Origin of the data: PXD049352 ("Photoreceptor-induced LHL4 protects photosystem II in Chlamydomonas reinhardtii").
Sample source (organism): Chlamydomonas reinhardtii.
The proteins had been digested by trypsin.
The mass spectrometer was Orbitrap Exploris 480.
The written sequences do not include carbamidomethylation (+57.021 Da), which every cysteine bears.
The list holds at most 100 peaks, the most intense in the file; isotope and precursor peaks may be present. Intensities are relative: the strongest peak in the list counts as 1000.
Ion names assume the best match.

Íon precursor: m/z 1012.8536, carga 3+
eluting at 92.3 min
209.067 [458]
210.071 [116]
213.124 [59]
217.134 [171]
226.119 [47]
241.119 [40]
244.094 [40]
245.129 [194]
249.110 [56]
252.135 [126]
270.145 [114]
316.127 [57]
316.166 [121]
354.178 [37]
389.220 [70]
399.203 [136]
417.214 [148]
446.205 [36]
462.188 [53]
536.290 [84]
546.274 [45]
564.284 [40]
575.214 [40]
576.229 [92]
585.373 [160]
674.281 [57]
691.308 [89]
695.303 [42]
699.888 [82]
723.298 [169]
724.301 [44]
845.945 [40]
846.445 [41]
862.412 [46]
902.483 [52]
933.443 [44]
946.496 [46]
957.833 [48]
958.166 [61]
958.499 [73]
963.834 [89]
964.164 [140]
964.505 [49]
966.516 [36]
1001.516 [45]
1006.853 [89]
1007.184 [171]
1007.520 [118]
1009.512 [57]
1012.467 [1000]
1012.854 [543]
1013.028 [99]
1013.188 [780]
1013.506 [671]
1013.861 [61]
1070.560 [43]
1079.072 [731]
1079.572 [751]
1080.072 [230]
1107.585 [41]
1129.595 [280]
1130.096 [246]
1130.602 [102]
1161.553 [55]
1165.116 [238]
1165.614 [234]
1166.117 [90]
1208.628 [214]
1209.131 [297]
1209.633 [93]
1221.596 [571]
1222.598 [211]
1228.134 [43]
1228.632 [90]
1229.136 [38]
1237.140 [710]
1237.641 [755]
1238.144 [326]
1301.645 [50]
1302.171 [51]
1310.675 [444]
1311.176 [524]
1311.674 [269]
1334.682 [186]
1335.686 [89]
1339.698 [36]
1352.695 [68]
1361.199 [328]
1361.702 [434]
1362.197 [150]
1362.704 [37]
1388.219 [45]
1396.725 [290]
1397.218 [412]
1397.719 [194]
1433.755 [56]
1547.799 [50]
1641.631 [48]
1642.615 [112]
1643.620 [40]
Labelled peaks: 585.373 y5+; 699.888 y12++; 845.945 y14++; 902.483 y15++; 966.516 y16++; 1079.072 y18++; 1129.595 y19++; 1165.116 y20++; 1208.628 y21++; 1237.140 y22++; 1310.675 y23++; 1361.199 y24++; 1396.725 y25++; 963.834 y26+++; 245.129 b2+; 316.166 b3+; 417.214 b4+; 564.284 b5+; 1070.560 y18-NH3++; 1228.134 y22-H2O++; 1228.632 y22-NH3++; 1302.171 y23-NH3++; 1352.695 y24-NH3++; 399.203 b4-H2O+; 546.274 b5-H2O+; 862.412 b9-H2O+; 217.134 a2+; 389.220 a4+; 536.290 a5+; 1006.853 prec-H2O+++; 1012.854 prec+++; 226.119 int. PQ; 244.094 int. EN; 252.135 int. PAT-H2O; 270.145 int. PAT; 354.178 int. PQQ; 846.445 y14++ M+1; 964.164 y26+++ M+1; 964.505 y26+++ M+2; 1007.184 prec-H2O+++ M+1; 1007.520 prec-H2O+++ M+2; 1013.188 prec+++ M+1; 1079.572 y18++ M+1; 1080.072 y18++ M+2; 1130.096 y19++ M+1; 1130.602 y19++ M+2; 1165.614 y20++ M+1; 1166.117 y20++ M+2; 1209.131 y21++ M+1; 1209.633 y21++ M+2; 1229.136 y22-NH3++ M+1; 1237.641 y22++ M+1; 1238.144 y22++ M+2; 1311.176 y23++ M+1; 1311.674 y23++ M+2; 1361.702 y24++ M+1; 1362.197 y24++ M+2; 1362.704 y24++ M+3; 1397.218 y25++ M+1; 1397.719 y25++ M+2
ID: FPATFGSATPQQLYEAENTIREPSLIR
Probability correct: 0.99
Alternatives: n/a
Modifications: none
Molecular formula: C136H210N36O43
Monoisotopic mass: 3035.5352 Da
Share of listed intensity explained: 71%
Backbone bonds with an ion: 14 of 26
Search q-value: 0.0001
Protein's organism: Chlamydomonas reinhardtii